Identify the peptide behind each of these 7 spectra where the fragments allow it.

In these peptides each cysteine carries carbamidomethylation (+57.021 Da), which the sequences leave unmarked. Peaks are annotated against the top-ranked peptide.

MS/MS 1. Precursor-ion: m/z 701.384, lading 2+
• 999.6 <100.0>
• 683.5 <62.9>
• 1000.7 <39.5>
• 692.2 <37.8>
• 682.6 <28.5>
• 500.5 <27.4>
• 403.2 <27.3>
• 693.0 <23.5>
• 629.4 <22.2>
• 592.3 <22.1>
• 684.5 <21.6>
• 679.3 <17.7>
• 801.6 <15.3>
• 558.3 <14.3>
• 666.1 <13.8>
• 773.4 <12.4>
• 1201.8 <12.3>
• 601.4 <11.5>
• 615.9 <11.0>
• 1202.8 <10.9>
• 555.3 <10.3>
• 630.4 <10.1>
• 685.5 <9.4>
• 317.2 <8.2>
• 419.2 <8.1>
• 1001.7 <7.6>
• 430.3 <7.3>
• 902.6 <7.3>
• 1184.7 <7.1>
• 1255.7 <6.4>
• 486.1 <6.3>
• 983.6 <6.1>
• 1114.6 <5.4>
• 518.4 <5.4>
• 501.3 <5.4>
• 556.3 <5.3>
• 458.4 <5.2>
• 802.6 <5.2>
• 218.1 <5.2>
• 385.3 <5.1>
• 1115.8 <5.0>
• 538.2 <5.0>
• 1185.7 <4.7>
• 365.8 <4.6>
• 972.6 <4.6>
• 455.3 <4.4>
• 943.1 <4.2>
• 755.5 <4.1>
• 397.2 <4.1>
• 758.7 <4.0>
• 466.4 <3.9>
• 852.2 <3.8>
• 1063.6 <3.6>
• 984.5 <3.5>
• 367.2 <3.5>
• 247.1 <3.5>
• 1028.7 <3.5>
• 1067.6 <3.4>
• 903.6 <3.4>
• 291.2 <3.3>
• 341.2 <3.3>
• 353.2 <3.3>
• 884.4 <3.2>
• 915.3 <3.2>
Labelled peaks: y2 +AK (218.1); y3 +V (317.2); y4 +L (430.3); y5 +Q (558.3); y6 +A (629.4); y8 +TA (801.6); y9 +T (902.6); y10 +P (999.6); y10^2 (500.5); y11 +D (1114.6); y12 +S (1201.8); b4 (403.2); b8 (773.4); b10 +AQ (972.6); b13 +LVA (1255.7); y7-17 (683.5); y12-18^2 (592.3); b4-18 (385.3); b8-18 (755.5); b11-18 (1067.6); b6 or y12^2 (601.4); prec-18^2 (692.2); y6 isotope (630.4); y7-17 isotope (684.5); y8 isotope (802.6); y9 isotope (903.6); y10 isotope (1000.7); y12 isotope (1202.8)
Top candidate: LSSDPTTAAQLVAK (near certain, 99%)
Calculated mass: 1400.7511 Da | Matched intensity: 67%

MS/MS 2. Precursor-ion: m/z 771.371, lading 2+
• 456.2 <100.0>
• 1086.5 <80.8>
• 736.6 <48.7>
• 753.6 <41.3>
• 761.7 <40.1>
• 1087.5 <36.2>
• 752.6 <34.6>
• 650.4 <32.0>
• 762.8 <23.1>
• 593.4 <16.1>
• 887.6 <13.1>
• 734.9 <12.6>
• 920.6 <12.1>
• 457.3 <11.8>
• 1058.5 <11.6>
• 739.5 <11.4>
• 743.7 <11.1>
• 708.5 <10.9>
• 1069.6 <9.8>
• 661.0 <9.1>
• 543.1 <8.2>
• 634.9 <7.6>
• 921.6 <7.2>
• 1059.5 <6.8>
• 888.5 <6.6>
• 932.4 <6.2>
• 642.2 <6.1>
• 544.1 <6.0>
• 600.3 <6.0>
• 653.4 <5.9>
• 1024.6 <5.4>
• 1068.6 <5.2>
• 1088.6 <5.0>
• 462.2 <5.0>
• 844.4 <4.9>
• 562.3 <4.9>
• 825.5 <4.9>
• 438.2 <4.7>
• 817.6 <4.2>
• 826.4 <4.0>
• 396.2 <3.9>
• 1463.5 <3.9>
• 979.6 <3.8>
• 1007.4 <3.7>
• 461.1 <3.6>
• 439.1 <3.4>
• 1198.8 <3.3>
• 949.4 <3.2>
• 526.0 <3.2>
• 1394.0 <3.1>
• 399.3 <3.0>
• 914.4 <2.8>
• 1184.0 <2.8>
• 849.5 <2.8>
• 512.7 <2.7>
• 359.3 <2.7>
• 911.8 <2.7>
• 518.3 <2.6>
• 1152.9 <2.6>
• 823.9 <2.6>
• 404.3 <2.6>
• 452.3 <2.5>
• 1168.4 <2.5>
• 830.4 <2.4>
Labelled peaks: y3 +PSR (359.3); y4 +P (456.2); y5 +H (593.4); y8 +NNV (920.6); y9^2 +D (518.3); y10 +Y (1198.8); y11^2 +T (650.4); b6 (736.6); b8 +NV (949.4); b9 +H (1086.5); y4-18 (438.2); b8-17 (932.4); b9-18 (1068.6); b9-17 (1069.6); a6 (708.5); a9 (1058.5); y4 isotope (457.3); b9 isotope (1087.5)
Top candidate: LETYDNNVHPPSR (near certain, 99%)
Calculated mass: 1540.7270 Da | Matched intensity: 53%

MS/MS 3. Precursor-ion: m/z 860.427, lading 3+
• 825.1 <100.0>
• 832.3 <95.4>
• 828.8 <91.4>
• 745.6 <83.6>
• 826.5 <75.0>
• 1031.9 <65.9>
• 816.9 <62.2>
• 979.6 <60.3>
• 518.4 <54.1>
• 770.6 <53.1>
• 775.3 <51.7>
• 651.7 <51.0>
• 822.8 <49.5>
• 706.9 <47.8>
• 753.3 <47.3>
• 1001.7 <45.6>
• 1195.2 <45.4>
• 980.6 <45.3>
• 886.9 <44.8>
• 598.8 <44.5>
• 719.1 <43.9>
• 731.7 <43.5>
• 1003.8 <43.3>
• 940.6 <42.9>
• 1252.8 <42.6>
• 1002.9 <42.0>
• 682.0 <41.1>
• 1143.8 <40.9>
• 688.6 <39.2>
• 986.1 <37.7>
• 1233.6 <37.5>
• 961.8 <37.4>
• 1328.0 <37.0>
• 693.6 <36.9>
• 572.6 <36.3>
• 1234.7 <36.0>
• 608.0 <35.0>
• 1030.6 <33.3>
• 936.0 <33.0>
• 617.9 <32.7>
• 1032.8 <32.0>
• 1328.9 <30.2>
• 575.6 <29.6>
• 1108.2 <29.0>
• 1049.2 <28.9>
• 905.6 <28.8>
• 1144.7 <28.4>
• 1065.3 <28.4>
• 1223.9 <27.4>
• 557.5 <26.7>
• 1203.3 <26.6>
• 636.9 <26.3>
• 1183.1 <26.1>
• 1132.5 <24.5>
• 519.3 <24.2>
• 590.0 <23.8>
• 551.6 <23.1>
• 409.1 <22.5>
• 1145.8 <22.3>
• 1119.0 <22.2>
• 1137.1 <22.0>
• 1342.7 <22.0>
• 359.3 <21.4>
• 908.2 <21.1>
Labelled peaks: y4 (518.4); y6 +GI (688.6); y7 +G (745.6); y8 +S (832.3); y9 +M[+15.9949] (979.6); y12 +GSE (1252.8); y14^2 +AL (719.1); y16^2 +VI (825.1); y23^2 (1183.1); y24^2 +T (1233.6); b5 (575.6); b10 (1030.6); b11 +I (1143.8); b12^2 +A (608.0); b21^2 (1031.9); b24^2 +EDV (1203.3); b5-18 (557.5); y4 isotope (519.3); y9 isotope (980.6); b11 isotope (1144.7)
Top candidate: LTCISPTSAVIALGSEM[+15.9949]SGGIEDVR (near certain, 99%)
Calculated mass: 2578.2619 Da | Matched intensity: 36%

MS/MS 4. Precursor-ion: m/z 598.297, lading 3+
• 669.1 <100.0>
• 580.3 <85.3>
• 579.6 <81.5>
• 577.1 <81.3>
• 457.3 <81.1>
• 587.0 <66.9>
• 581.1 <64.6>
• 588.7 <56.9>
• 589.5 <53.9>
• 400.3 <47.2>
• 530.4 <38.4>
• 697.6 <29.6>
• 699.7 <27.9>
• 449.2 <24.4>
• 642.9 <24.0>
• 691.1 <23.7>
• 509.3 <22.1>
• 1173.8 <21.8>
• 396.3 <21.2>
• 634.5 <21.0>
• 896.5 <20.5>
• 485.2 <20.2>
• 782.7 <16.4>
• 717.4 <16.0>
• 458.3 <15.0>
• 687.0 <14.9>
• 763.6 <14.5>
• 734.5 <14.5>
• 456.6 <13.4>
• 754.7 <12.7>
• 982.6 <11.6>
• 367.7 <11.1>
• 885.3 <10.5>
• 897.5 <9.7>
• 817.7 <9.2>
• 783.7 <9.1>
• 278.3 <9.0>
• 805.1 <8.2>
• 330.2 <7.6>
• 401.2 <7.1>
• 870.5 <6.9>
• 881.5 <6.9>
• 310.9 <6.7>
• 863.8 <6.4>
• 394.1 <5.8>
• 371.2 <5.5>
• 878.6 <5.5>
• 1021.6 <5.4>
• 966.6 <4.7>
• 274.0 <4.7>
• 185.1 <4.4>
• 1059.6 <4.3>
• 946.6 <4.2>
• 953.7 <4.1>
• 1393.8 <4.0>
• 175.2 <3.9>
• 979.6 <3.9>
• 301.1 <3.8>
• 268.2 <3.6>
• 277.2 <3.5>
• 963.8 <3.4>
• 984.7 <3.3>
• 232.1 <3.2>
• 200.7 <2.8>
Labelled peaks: y1 +R (175.2); y2 +G (232.1); y4 +PA (400.3); y4^2 (200.7); y5 +G (457.3); y6^2 +Y (310.9); y7 +N (734.5); y7^2 (367.7); y11^2 (642.9); y12^2 +L (699.7); y13^2 +Q (763.6); b3 +GPL (268.2); b4 +Q (396.3); b5 +L (509.3); b8 +SWN (896.5); b9 +Y (1059.6); b9^2 (530.4); b10 +N (1173.8); b11^2 +Y (669.1); b12 +G (1393.8); b12^2 (697.6); y7-17 (717.4); y8^2 or b8^2 (449.2); y4 isotope (401.2); y5 isotope (458.3)
Top candidate: GPLQLSWNYNYGPAGR (toss-up, 50%) / GPIQLSWNYNYGPAGR (toss-up, 50%)

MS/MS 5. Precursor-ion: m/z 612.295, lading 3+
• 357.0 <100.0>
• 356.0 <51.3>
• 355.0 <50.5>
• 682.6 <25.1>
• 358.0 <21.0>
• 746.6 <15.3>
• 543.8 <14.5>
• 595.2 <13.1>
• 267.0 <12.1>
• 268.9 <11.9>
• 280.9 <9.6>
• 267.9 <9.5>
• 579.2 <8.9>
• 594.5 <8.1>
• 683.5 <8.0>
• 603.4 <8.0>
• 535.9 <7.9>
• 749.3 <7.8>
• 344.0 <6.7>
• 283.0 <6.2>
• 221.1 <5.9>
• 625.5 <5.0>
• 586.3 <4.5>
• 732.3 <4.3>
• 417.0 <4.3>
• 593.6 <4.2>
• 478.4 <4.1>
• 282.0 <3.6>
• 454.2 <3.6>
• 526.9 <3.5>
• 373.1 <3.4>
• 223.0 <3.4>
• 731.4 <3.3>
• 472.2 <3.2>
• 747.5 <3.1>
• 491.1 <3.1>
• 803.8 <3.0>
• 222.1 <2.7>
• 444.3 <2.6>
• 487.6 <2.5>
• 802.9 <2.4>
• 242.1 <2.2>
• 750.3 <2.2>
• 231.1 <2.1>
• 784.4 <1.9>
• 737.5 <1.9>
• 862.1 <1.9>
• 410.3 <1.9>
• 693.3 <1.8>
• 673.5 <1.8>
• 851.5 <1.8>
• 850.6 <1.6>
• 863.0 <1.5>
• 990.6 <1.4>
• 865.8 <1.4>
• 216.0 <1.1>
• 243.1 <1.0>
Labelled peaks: y4 (444.3); y9^2 (543.8); y10^2 +Y (625.5); y11^2 +N (682.6); y12^2 +Q (746.6); y13^2 +L (802.9); b2 +DD (231.1); b3 +L (344.0); b4 +Q (472.2); b5 +N (586.3); b6 +Y (749.3); y9-18^3 (357.0); b4-18 (454.2); b6-18 (731.4); b6-17 (732.3); b6 isotope (750.3)
Top candidate: DDLQNYIQTHYTAPR (near certain, 99%)
Calculated mass: 1833.8646 Da | Matched intensity: 41%

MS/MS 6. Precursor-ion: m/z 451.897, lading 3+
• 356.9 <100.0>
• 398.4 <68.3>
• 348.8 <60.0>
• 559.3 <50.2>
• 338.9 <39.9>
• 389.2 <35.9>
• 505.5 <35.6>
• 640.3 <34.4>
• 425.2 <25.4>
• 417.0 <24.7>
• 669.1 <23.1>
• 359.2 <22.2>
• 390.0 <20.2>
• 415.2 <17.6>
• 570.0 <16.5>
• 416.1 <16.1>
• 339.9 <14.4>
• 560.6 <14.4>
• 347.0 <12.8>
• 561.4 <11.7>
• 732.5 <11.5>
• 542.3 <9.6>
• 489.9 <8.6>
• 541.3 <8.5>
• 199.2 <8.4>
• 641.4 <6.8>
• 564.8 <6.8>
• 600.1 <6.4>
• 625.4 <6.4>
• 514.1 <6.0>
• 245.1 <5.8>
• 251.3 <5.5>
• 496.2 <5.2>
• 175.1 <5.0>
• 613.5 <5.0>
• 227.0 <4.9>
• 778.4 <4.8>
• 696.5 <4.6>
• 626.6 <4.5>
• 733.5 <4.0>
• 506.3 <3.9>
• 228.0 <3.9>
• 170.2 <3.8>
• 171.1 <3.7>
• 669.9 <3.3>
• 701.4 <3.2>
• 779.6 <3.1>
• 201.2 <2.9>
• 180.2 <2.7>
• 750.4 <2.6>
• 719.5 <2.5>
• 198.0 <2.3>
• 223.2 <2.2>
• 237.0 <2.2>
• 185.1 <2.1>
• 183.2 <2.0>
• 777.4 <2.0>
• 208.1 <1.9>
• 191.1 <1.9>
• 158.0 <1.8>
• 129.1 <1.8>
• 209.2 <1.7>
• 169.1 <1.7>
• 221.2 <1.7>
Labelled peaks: y1 +R (175.1); y3 +PS (359.2); y6 +HLS (696.5); y6^2 (348.8); y9^2 +DVV (505.5); y10^2 +E (570.0); y11^2 +S (613.5); y2-17 (245.1); b2-17 (199.2); b6-18 (640.3); b7-18^2 or y7-18^2 (389.2); y7^2 or b7^2 (398.4); b5-18 or y5-18 (541.3); y5-17 or b5-17 (542.3); y5 or b5 (559.3); b6-18 isotope (641.4)
Top candidate: QSEDVVHLSPSR (near certain, 99%)
Calculated mass: 1352.6684 Da | Matched intensity: 45%

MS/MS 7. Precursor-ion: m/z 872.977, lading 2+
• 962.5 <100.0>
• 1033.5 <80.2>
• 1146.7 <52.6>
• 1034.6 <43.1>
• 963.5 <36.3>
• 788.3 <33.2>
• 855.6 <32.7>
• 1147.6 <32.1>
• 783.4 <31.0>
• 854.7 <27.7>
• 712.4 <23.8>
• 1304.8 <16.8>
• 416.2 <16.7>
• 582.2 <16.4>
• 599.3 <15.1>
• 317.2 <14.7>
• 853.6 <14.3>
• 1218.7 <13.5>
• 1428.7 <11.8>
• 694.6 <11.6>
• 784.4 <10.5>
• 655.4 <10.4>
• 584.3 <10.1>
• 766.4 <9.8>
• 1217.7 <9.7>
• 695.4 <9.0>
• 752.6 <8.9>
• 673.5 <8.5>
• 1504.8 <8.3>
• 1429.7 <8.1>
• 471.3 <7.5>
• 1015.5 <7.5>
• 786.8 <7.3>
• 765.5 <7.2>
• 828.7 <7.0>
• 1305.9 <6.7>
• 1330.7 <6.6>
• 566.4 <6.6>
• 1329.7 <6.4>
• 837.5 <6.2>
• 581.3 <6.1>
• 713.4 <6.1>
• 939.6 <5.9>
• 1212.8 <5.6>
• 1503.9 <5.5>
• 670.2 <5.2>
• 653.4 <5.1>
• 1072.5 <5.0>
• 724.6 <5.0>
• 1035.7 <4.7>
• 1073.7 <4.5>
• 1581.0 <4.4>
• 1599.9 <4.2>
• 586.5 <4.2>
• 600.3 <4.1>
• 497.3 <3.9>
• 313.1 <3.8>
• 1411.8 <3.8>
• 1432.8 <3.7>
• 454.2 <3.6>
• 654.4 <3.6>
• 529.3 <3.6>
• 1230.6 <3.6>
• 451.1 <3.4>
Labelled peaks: y3 +AVK (317.2); y4 +V (416.2); y6 +AV (586.5); y7 +S (673.5); y8 +D (788.3); y10 +SS (962.5); y11 +A (1033.5); y12 +L (1146.7); y13 +A (1217.7); y14 +S (1304.8); y15 +Q (1432.8); y16 +A (1503.9); y16^2 (752.6); b3 +LQA (313.1); b6 +QSA (599.3); b7 +L (712.4); b8 +A (783.4); b11 +SSD (1072.5); b13 +SA (1230.6); b14 +V (1329.7); b15 +V (1428.7); y5-18 (497.3); y7-18 (655.4); y11-18 (1015.5); b6-18 (581.3); b6-17 (582.2); b8-18 (765.5); b8-17 (766.4); b10-18 (939.6); b15-17 (1411.8); b6 isotope (600.3); b7 isotope (713.4); b8 isotope (784.4); y10 isotope (963.5); y11 isotope (1034.6); y12 isotope (1147.6); y14 isotope (1305.9); b14 isotope (1330.7); b15 isotope (1429.7)
Top candidate: LQAQSALASSDSAVVAVK (near certain, 99%)
Calculated mass: 1743.9367 Da | Matched intensity: 76%

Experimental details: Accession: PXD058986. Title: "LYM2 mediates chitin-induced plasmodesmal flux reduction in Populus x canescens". Organism of origin: Populus tremula x Populus alba. enzyme=trypsin. Spectrometer: LTQ Orbitrap Velos. Fragment tolerance: 0.5 m/z.